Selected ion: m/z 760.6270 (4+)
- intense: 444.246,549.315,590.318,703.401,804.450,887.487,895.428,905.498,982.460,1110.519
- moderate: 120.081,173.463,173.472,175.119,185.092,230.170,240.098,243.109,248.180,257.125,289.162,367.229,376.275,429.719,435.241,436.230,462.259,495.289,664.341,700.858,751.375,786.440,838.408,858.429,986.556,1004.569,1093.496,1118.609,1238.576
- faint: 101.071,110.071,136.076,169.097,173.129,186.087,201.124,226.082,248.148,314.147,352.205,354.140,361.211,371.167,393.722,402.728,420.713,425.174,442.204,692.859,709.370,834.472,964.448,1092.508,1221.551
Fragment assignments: 101.071: imm(Q), 120.081: imm(F), 173.129: int. TV-CO, 175.119: y1, 186.087: int. QG, 201.124: int. TV, 230.170: tag ion, 243.109: int. NQ, 257.125: int. QQ, 289.162: y2, 314.147: int. ANQ, 361.211: b1, 371.167: int. NQQ, 436.230: y3, 442.204: int. ANQQ, 444.246: b2-H2O, 462.259: b2, 549.315: y4, 590.318: b3, 664.341: y5, 703.401: b4, 751.375: y6, 786.440: b5-H2O, 804.450: b5, 838.408: y7, 887.487: b6-H2O, 895.428: y8, 905.498: b6, 964.448: y9-H2O, 982.460: y9, 986.556: b7-H2O, 1004.569: b7, 1092.508: y10-H2O, 1093.496: y10-NH3, 1110.519: y10, 1118.609: b8, 1221.551: y11-NH3, 1238.576: y11
Peptide call: [+229.1629]-MTQLTTVNNQGAANQQQSGSSDLFNR
Estimated confidence: 0.99
Formula: C121[13C]4H204N39[15N]O46S
Precursor mass error: +3.6 ppm
Bonds covered: 19 of 25
Source protein: Uncharacterized protein (CTHT_0062650, G0SE67)
Order taken from the database: N9-Q15

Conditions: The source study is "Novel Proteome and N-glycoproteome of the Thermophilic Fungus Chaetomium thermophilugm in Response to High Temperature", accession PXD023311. The sample was obtained from Thermochaetoides thermophila. The sample: strain: CGMCC 3.17990; material: mycelium; medium: CCM medium; time: 3 days growth; temperature: 30, 50 and 55 °C mixed in one TMT set; fraction: 2. The protein sample was treated with trypsin for digestion. For these measurements the instrument was Q Exactive Plus and fragmentation was done by HCD.